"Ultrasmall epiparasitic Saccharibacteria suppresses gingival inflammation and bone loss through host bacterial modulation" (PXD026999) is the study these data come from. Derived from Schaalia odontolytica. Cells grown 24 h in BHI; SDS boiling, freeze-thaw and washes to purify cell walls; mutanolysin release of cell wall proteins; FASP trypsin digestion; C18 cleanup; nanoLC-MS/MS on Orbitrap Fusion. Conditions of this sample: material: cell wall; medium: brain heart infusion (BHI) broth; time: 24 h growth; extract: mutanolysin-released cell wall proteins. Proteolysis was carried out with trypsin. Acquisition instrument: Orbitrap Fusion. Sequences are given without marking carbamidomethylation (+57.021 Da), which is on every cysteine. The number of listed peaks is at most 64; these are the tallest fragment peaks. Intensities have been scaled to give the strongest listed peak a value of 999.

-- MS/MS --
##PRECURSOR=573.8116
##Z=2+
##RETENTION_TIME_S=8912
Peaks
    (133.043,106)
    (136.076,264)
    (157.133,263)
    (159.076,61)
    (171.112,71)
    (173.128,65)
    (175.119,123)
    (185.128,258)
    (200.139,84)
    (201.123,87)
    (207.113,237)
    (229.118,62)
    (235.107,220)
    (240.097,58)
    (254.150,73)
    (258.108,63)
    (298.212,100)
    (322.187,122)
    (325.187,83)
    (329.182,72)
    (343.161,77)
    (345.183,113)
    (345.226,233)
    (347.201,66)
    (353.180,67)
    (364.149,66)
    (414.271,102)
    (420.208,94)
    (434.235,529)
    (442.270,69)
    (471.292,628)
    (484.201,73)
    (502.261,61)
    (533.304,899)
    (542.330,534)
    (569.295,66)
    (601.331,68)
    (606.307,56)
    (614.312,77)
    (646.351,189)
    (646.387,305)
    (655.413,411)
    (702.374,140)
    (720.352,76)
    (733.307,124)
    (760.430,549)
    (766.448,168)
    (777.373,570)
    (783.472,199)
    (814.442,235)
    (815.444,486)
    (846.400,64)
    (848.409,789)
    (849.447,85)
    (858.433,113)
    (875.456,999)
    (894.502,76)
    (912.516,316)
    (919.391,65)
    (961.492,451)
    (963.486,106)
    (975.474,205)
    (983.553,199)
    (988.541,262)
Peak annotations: 159.076: b2; 175.119: y1; 254.150: b3-18; 343.161: LDN internal; 347.201: y3; 434.235: y4; 484.201: b5-17; 533.304: y5; 614.312: b6; 646.387: y6; 760.430: y7; 858.433: y8-17; 875.456: y8; 988.541: y9
What it could be:
1. ASLDNLVSATR: almost certain
Mods: none
Elemental formula: C47H83N15O18
Error: +4.0 ppm
Matched intensity: 31%
Cleavages seen: 8 of 10
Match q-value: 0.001
Order taken from the database: A1-S2, A9-T10